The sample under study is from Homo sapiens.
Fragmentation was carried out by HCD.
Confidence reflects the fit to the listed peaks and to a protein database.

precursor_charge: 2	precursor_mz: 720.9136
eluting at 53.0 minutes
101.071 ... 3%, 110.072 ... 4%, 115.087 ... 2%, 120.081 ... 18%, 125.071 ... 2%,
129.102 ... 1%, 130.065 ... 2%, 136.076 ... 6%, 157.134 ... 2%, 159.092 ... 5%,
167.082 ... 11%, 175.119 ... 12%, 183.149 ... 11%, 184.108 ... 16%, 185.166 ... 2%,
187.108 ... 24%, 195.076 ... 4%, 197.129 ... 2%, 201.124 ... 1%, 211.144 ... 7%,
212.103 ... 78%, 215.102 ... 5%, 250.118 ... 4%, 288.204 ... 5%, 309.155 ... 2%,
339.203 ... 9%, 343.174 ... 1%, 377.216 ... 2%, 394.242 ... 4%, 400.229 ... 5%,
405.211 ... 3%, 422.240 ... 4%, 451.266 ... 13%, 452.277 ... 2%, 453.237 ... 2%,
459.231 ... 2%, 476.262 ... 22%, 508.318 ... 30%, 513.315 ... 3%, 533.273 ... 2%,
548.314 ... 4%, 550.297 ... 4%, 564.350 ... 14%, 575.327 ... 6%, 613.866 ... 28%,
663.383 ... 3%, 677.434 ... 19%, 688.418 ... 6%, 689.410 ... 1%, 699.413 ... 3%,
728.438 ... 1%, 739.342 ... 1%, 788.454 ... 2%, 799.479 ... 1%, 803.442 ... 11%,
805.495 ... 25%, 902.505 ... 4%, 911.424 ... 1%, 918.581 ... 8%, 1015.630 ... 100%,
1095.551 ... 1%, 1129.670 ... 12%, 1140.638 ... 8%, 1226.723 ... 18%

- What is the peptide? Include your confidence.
  DVPNPLQILYIR
Reliability: very high

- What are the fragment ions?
  y1 175.119, y2 288.204, y3 451.266, y4 564.350, y5 677.434, y6 805.495, y7 918.581, y8 1015.630, y8²⁺ 508.318, y9 1129.670, y10 1226.723, y10²⁺ 613.866, b2 215.102, a2 187.108, int PL-CO 183.149, int PN-CO 184.108, int VP 197.129, int PL 211.144, int PN 212.103, int PNP 309.155, int PLQ 339.203, int PNPL 422.240, int PNPLQ 550.297, int PNPLQI 663.383, int PLQILY 728.438, Imm-Q 101.071, Imm-Y 136.076

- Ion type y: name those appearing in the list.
  y1, y2, y3, y4, y5, y6, y7, y8, y9 and y10.

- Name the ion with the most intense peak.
  m/z 1015.630, ion y8, the last 8 residues (PLQILYIR), charge 1+.

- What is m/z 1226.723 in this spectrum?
  The signal at m/z 1226.723 is annotated y10: the last 10 residues (PNPLQILYIR), charge 1+.